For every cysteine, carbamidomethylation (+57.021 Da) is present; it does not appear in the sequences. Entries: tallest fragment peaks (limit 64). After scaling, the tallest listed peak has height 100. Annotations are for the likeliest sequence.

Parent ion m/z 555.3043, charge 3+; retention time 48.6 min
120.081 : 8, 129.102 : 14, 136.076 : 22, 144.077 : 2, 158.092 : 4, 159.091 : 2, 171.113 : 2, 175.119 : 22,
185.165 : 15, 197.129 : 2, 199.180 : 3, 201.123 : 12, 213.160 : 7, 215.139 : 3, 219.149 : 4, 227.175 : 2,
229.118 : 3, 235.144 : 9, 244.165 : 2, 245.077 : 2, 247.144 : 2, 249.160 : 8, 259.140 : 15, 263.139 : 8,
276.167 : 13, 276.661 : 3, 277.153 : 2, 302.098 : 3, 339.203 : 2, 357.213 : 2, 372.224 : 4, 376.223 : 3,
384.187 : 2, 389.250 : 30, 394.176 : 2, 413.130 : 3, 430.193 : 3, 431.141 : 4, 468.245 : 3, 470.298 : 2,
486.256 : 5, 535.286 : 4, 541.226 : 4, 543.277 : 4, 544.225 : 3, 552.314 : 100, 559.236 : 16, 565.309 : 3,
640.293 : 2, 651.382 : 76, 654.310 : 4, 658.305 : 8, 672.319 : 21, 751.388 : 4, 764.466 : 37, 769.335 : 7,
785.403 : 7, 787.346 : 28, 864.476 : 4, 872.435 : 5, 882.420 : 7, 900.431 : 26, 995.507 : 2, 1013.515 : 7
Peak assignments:
mz,ion
552.31,y4
651.38,y5
764.47,y6
389.25,y3
787.35,b7
900.43,b8
175.12,y1
136.08,imm Y
185.17,int. LV-CO
259.14,y2-NH3
276.17,y2
201.12,a2
658.31,b6
263.14,b5-H2O²⁺
249.16,int. YI-CO
1013.52,b9
882.42,b8-H2O
213.16,int. LV
769.34,b7-H2O
486.26,b4
872.44,a8
431.14,int. EGDE
543.28,b5
158.09,y1-NH3
372.22,y3-NH3
535.29,y4-NH3
229.12,b2
215.14,int. IT
276.66,y4²⁺
376.22,int. LVY
199.18,int. IL-CO
302.10,int. EGD
468.25,b4-H2O
430.19,int. KEGD
394.18,b7²⁺
357.21,b3
640.29,b6-H2O
277.15,int. YI
227.18,int. IL
245.08,int. DE
339.20,b3-H2O
995.51,b9-H2O
197.13,int. IT-H2O
Candidate: DLKEGDEILVYITR
Reliability: almost certain
Mods: none; Theoretical neutral mass: 1662.8829 Da; Mass error: +4.9 ppm; Bond coverage: 12 of 13; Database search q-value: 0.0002; Protein: 4-hydroxy-3-methylbut-2-enyl diphosphate reductase (ispH, L7VNY7); Protein's organism: Thermoclostridium stercorarium; Order taken from the database: D1-L2

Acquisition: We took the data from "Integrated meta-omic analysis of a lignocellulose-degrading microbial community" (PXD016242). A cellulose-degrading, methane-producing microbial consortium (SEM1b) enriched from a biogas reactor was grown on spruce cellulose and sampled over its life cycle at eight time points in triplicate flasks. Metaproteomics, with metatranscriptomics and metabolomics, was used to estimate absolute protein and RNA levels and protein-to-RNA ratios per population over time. Experimental condition: organism: SEM1b microbial consortium (Ruminiclostridium thermocellum, Coprothermobacter proteolyticus, Methanothermobacter thermautotrophicus and others); material: cells from culture; medium: spruce cellulose medium; time: 23 h. The enzyme used for digestion was trypsin. The mass spectrometer used was Q Exactive, with HCD as the fragmentation method.